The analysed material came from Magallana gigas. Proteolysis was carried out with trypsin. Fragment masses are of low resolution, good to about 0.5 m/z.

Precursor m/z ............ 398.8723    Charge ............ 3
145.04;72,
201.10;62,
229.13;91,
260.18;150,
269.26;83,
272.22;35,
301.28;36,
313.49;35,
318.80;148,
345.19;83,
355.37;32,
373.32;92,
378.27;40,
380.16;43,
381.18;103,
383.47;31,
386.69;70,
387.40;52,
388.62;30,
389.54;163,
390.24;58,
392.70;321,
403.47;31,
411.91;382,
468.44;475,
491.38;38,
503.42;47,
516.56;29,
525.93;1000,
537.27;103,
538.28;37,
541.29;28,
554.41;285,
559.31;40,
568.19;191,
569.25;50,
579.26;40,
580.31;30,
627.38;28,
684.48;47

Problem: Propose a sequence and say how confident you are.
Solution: {"SGDLWVGAHPR": "99%"}

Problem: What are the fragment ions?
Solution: b2 145.04, b3 260.18, y5++ 269.26, y2 272.22, y6++ 318.80, a4 or y9-H2O+++ 345.19, b4 373.32, y7++ 411.91, y8++ 468.44, y9++ 525.93, y5 537.27, y5 isotope 538.28, b5-H2O 541.29, y10++ 554.41, b5 559.31

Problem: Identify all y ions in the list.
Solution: y2, y5, y6, y7, y8, y9 and y10.

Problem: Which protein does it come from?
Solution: Arylesterase (A0A8W8JPQ7), residues 1135 to 1145; it is shared, with other genes numbering 2.